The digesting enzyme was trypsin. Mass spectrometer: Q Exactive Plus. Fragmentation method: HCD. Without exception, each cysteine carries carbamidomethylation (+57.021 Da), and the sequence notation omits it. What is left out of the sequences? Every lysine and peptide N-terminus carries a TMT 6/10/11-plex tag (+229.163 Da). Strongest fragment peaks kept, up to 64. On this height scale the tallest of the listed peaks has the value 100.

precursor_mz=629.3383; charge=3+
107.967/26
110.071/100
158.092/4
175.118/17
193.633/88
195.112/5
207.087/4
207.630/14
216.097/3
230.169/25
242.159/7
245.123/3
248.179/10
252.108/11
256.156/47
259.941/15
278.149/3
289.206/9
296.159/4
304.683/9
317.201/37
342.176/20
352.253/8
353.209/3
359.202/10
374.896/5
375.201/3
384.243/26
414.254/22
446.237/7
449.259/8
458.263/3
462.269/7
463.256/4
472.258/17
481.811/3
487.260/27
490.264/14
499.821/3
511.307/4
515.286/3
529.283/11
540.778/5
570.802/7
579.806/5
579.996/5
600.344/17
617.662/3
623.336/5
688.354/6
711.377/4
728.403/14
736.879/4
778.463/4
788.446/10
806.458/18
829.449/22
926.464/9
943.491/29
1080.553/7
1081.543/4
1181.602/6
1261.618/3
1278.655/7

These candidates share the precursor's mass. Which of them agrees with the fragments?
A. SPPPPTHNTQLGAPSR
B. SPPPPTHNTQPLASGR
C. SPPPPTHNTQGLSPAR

A. How many b and y ions does each candidate match? 20 for A, 18 for B and 18 for C.

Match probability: 99%
Peak annotations:
| m/z | ion |
|---|---|
| 110.07 | imm(H) |
| 158.09 | y1-NH3 |
| 175.12 | y1 |
| 195.11 | internal PP |
| 216.10 | internal NT |
| 230.17 | tag ion |
| 245.12 | y2-NH3 |
| 252.11 | internal HN |
| 278.15 | internal PPT-H2O |
| 289.21 | a1 |
| 296.16 | internal PPT |
| 317.20 | b1 |
| 342.18 | y3-NH3 |
| 359.20 | y3 |
| 414.25 | b2 |
| 463.26 | b7-H2O²⁺ |
| 472.26 | b7²⁺ |
| 487.26 | y5 |
| 490.26 | internal PPPPT |
| 511.31 | b3 |
| 529.28 | b8²⁺ |
| 540.78 | y10²⁺ |
| 570.80 | b9-H2O²⁺ |
| 579.81 | b9²⁺ |
| 600.34 | y6 |
| 623.34 | p-H2O³⁺ |
| 688.35 | y13²⁺ |
| 711.38 | y7-NH3 |
| 728.40 | y7 |
| 736.88 | y14²⁺ |
| 778.46 | a6 |
| 788.45 | b6-H2O |
| 806.46 | b6 |
| 829.45 | y8 |
| 926.46 | y9-NH3 |
| 943.49 | y9 |
| 1080.55 | y10 |
| 1181.60 | y11 |
| 1261.62 | y12-NH3 |
| 1278.66 | y12 |